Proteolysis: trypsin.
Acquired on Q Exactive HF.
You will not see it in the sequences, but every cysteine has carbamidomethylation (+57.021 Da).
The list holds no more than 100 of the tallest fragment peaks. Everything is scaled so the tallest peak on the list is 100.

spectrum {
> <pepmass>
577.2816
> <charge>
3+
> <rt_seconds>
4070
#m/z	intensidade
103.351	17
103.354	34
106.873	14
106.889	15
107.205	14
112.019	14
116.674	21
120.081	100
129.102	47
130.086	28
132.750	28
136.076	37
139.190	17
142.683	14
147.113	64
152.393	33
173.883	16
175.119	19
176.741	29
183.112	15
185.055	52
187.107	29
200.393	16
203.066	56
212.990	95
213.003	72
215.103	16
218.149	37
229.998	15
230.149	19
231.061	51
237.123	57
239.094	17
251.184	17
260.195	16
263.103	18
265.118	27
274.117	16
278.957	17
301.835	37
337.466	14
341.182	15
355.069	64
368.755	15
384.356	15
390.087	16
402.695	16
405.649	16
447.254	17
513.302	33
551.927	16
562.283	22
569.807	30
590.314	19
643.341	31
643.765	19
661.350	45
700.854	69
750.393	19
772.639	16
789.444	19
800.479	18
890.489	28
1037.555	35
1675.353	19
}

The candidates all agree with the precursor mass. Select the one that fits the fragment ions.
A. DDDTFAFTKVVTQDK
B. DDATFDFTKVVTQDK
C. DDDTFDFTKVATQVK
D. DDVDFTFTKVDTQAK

Option D, DDVDFTFTKVDTQAK. b and y ion matches: 4 for A, 4 for B, 3 for C and 13 for D.

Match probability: 99%
Fragment annotation: immonium F = 120.08 | y1-H2O = 129.10 | y1-NH3 = 130.09 | y1 = 147.11 | a2 = 203.07 | y2 = 218.15 | b2 = 231.06 | y4 = 447.25 | y5 = 562.28 | y10++ = 569.81 | y11++ = 643.34 | y6 = 661.35 | y12++ = 700.85 | y13++ = 750.39 | y7 = 789.44 | y8 = 890.49 | y9 = 1037.56